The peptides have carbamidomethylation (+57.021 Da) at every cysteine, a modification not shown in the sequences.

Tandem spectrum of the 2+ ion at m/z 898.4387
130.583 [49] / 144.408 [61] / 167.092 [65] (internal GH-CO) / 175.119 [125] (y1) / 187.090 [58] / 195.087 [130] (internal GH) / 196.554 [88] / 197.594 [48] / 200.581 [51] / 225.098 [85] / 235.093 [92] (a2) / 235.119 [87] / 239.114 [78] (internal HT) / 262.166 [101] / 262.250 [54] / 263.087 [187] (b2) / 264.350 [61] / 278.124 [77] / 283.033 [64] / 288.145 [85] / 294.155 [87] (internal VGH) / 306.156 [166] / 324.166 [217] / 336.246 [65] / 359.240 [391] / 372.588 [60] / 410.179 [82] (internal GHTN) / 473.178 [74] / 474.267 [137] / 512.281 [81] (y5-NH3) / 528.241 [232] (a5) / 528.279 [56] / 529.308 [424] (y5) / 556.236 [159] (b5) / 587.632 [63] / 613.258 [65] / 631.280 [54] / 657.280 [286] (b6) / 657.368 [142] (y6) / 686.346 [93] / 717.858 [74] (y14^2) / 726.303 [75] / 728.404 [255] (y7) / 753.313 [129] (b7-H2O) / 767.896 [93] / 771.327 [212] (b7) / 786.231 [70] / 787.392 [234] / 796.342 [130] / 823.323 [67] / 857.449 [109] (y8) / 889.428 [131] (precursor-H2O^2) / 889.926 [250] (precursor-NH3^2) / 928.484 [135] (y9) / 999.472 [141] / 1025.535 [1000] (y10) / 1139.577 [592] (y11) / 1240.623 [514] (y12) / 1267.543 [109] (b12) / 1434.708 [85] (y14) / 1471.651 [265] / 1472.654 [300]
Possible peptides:
#1 MMVGHTNPAEAQPGTVR (fairly high, 90%)
Modified residues: none
Monoisotopic mass: 1794.8505 Da
Precursor error: +6.9 ppm
Intensity explained: 60%
Bonds covered: 11 of 16
Neutral mass: 1794.863 Da
Order not shown by the fragments: G4-H5, P13-V16

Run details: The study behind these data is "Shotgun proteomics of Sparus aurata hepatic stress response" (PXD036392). Sampled organism(s): Sparus aurata. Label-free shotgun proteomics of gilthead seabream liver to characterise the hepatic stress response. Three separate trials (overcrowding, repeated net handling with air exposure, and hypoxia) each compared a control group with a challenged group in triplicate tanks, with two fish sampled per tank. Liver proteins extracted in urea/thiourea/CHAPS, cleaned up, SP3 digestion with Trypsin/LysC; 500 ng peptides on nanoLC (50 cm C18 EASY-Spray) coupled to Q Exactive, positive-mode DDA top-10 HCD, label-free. Sample conditions: material: liver; trial: net handling; time: 45 days. The enzyme used for digestion was trypsin. Measured on Q Exactive.